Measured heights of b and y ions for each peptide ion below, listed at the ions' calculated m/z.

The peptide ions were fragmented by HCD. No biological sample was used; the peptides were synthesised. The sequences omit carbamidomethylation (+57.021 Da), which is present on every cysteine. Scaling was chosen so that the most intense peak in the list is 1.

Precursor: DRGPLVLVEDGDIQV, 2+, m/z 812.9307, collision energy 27
118.086 ... 0.02 = y1
246.145 ... 0.69 = y2
272.135 ... 0.04 = b2
359.229 ... 0.09 = y3
425.761 ... 0.09 = b8^2
490.282 ... 0.06 = b9^2
539.294 ... 0.15 = b5
633.820 ... 0.41 = b12^2
638.362 ... 0.65 = b6
646.304 ... 0.07 = y6
690.362 ... 0.10 = b13^2
751.446 ... 0.49 = b7
754.391 ... 0.06 = b14^2
775.347 ... 0.11 = y7
850.515 ... 0.79 = b8
874.415 ... 0.06 = y8
979.557 ... 0.26 = b9
987.499 ... 0.08 = y9
1094.584 ... 0.16 = b10
1151.605 ... 0.06 = b11
1266.632 ... 1.00 = b12
1379.717 ... 0.88 = b13

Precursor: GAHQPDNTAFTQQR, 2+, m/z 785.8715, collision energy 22
175.119 ... 0.02 = y1
266.125 ... 0.26 = b3
303.178 ... 0.01 = y2
394.183 ... 0.83 = b4
431.236 ... 0.02 = y3
491.236 ... 0.01 = b5
532.284 ... 0.05 = y4
606.263 ... 0.07 = b6
653.313 ... 0.11 = y11^2
679.352 ... 0.03 = y5
721.842 ... 0.51 = y12^2
750.389 ... 0.04 = y6
821.354 ... 0.02 = b8
851.437 ... 0.02 = y7
892.391 ... 0.03 = b9
965.480 ... 0.08 = y8
1039.459 ... 0.03 = b10
1080.507 ... 0.02 = y9
1140.507 ... 0.01 = b11
1177.560 ... 1.00 = y10
1268.565 ... 0.02 = b12
1305.618 ... 0.13 = y11
1396.624 ... 0.01 = b13

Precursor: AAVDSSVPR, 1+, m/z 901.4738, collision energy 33
175.119 ... 0.04 = y1
242.150 ... 0.03 = b3
272.172 ... 0.25 = y2
357.177 ... 0.07 = b4
371.240 ... 0.04 = y3
444.209 ... 0.03 = b5
458.272 ... 0.04 = y4
531.241 ... 0.09 = b6
545.304 ... 1.00 = y5
630.309 ... 0.03 = b7
660.331 ... 0.03 = y6

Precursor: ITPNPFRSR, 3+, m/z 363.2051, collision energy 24
215.139 ... 0.07 = b2
331.690 ... 0.08 = y5^2
388.712 ... 0.05 = y6^2
437.238 ... 1.00 = y7^2
487.762 ... 0.17 = y8^2
662.373 ... 0.04 = y5

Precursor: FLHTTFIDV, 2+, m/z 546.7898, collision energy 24
118.086 ... 0.31 = y1
233.113 ... 1.00 = y2
261.160 ... 0.03 = b2
346.197 ... 0.05 = y3
374.195 ... 0.04 = b6^2
398.219 ... 0.06 = b3
430.737 ... 0.05 = b7^2
488.250 ... 0.41 = b8^2
499.266 ... 0.04 = b4
600.314 ... 0.08 = b5
747.382 ... 0.45 = b6
860.466 ... 0.71 = b7
975.493 ... 0.57 = b8

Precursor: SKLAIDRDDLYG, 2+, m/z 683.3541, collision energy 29
216.134 ... 0.73 = b2
239.103 ... 0.43 = y2
329.218 ... 0.35 = b3
400.255 ... 0.13 = b4
507.764 ... 0.36 = b9^2
513.340 ... 0.09 = b5
564.306 ... 0.49 = b10^2
645.838 ... 0.32 = b11^2
738.342 ... 0.15 = y6
853.369 ... 0.33 = y7
966.453 ... 0.29 = y8
1014.521 ... 0.26 = b9
1037.490 ... 1.00 = y9
1127.605 ... 0.40 = b10
1150.574 ... 0.98 = y10

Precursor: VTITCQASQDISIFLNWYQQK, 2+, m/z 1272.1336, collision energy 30
201.123 ... 0.18 = b2
275.171 ... 0.20 = y2
403.230 ... 0.27 = y3
415.255 ... 0.20 = b4
566.293 ... 0.69 = y4
703.344 ... 0.08 = b6
752.373 ... 0.59 = y5
774.381 ... 0.24 = b7
866.416 ... 0.81 = y6
979.500 ... 0.50 = y7
989.472 ... 0.08 = b9
1104.499 ... 0.21 = b10
1126.568 ... 1.00 = y8
1239.652 ... 0.20 = y9
1326.684 ... 0.60 = y10
1439.768 ... 0.09 = y11
1554.795 ... 0.17 = y12
1769.886 ... 0.08 = y14

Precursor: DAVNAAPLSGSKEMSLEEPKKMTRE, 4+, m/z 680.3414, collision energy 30
148.060 ... 0.15 = y1
187.071 ... 0.39 = b2
286.140 ... 0.17 = b3
400.183 ... 0.04 = b4
405.209 ... 0.02 = y3
445.250 ... 0.15 = y7^2
471.220 ... 0.08 = b5
509.771 ... 0.06 = y8^2
536.250 ... 0.03 = y4
656.324 ... 0.11 = y17^3
664.345 ... 0.05 = y5
674.350 ... 0.12 = y11^2
694.019 ... 0.05 = y18^3
726.370 ... 1.00 = y19^3
739.871 ... 0.03 = y12^2
750.049 ... 0.55 = y20^3
773.728 ... 0.28 = y21^3
804.392 ... 0.07 = y13^2
811.742 ... 0.37 = y22^3
839.426 ... 0.04 = b9
844.765 ... 0.05 = y23^3
868.440 ... 0.04 = y14^2
889.492 ... 0.11 = y7
896.447 ... 0.05 = b10
940.466 ... 0.10 = y16^2
983.982 ... 0.18 = y17^2
1040.524 ... 0.06 = y18^2
1089.051 ... 0.49 = y19^2
1124.569 ... 0.04 = y20^2